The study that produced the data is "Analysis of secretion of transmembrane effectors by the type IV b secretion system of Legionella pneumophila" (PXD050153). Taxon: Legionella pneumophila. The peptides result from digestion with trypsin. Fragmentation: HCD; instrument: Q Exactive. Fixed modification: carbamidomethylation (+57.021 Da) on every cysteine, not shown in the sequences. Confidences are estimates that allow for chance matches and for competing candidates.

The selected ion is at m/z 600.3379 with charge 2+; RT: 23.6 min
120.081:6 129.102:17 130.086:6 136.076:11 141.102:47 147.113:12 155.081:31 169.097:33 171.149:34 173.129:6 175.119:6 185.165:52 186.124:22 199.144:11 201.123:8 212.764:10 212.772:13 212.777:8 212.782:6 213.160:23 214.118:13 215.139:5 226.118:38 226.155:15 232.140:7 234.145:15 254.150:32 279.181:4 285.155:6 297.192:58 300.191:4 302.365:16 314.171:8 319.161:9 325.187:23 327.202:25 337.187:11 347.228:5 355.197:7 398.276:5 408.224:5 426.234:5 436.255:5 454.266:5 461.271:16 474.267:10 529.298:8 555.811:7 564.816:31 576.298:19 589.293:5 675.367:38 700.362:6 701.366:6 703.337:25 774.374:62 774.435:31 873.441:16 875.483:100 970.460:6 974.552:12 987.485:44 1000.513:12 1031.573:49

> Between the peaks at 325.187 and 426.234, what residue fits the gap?
Difference 101.047, in line with threonine (T) (residue mass 101.048).

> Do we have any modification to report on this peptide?
Negative.

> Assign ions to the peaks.
147.113 (y1), 234.145 (y2), 347.228 (y3), 461.271 (y4), 576.298 (y5), 675.367 (y6), 774.435 (y7), 875.483 (y8), 974.552 (y9), 1031.573 (y10), 564.816 (y11^2), 169.097 (b2), 226.118 (b3), 325.187 (b4), 426.234 (b5), 129.102 (y1-18), 130.086 (y1-17), 555.811 (y11-18^2), 408.224 (b5-18), 141.102 (a2), 297.192 (a4), 155.081 (int PG), 171.149 (int VV-28), 173.129 (int VT-28), 199.144 (int VV), 201.123 (int VT), 254.150 (int PGV), 300.191 (int VTV), 314.171 (int VVD), 355.197 (int PGVT), 454.266 (int PGVTV)

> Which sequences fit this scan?
APGVTVVDNLSK, 99%

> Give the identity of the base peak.
Ion: y8. m/z: 875.483. Corresponds to the last 8 residues (TVVDNLSK), charge 1+.